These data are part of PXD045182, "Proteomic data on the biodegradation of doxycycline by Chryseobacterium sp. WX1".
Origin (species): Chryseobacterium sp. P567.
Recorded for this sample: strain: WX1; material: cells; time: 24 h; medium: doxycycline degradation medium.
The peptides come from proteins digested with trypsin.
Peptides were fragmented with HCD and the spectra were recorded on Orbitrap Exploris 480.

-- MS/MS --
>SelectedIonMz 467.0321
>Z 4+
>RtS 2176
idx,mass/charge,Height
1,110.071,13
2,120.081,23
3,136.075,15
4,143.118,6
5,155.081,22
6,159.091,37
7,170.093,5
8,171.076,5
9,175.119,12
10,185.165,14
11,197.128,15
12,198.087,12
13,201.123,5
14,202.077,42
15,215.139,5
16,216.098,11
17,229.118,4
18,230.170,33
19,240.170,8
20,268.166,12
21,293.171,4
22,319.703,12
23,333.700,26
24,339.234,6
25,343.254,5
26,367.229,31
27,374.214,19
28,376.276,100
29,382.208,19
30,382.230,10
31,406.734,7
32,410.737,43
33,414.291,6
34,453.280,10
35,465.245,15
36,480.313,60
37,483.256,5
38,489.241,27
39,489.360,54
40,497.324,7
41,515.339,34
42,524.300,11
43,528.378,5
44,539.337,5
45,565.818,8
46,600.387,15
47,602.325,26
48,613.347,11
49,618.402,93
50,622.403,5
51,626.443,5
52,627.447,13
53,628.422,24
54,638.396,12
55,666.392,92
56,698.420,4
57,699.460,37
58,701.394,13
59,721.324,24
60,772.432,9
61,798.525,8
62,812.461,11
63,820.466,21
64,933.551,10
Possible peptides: {"(+229.16)-HLWPGLNTVEIK(+229.16)": "secure"}
Modified residues: a TMT 6/10/11-plex tag on the N-terminus and a TMT 6/10/11-plex tag on K12 | Order taken from the database: T8-V9
Fragment annotation: 376.28 is y1, 618.40 is y3, 666.39 is b3, 480.31 is b2, 489.36 is y2, 410.74 is b5 2+, 159.09 is imm. W, 699.46 is y4-H2O, 230.17 is intact tag, 367.23 is b1, 333.70 is b3 2+, 155.08 is internal-PG, 820.47 is b5, 382.21 is internal-PGLN, 600.39 is y3-H2O, 110.07 is imm. H, 268.17 is internal-PGL, 198.09 is internal-NT-H2O, 638.40 is a3, 524.30 is b7 2+, 216.10 is internal-NT, 933.55 is b6, 382.23 is b4 2+, 565.82 is b8-H2O 2+, 339.23 is a1, 201.12 is internal-TV, 483.26 is internal-PGLNT, 229.12 is internal-VE